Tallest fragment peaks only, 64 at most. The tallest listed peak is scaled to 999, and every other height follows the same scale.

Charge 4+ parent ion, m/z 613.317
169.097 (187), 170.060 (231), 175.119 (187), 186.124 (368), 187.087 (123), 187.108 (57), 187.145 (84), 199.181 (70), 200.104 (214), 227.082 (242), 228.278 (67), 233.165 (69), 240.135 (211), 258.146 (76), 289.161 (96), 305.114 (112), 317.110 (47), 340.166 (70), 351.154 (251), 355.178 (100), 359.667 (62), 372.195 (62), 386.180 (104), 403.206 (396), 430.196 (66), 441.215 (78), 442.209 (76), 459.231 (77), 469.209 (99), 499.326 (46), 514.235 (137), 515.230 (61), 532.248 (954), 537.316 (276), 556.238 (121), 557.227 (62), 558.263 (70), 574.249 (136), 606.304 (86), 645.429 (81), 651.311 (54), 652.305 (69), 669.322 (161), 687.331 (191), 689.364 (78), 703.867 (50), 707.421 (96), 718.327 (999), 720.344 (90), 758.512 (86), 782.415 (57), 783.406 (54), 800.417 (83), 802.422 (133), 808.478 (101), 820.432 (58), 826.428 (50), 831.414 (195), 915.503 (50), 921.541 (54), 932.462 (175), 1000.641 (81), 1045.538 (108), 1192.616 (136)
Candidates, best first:
* EKNSDLISWK[Carbamidomethyl]FITLWENNR: very likely
Mods: carbamidomethylation on K10
Elemental formula: C111H168N30O33
Calculated monoisotopic mass: 2449.2390 Da
Bond coverage: 15 of 18
Source protein: Low molecular mass lipoprotein 4 (LP4, Q00801)
Observed mass: 2449.239 Da
Order not shown by the fragments: E1-K2, N3-D5
Matched peaks: 718.33 y5, 532.25 y4, 403.21 y3, 351.15 y5-NH3++, 240.14 b2-H2O, 831.41 y6, 687.33 b6, 175.12 y1, 932.46 y7, 669.32 b6-H2O, 514.24 y4-H2O, 1192.62 y9, 574.25 b5, 556.24 b5-H2O, 1045.54 y8, 386.18 y3-NH3, 289.16 y2, 606.30 SWK[Carbamidomethyl]F internal, 800.42 b7, 441.22 b4-H2O, 689.36 y10++, 258.15 b2, 430.20 NSDL internal, 359.67 y5++, 557.23 b5-NH3, 782.42 y11++, 317.11 NSD internal

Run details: This sample is of Bombyx mori origin. Conditions of this sample: material: whole animal; time: egg, freshly laid (white); stage: egg. Peptides were produced with trypsin as the protease. How were the spectra acquired? On Orbitrap Exploris 480, using HCD.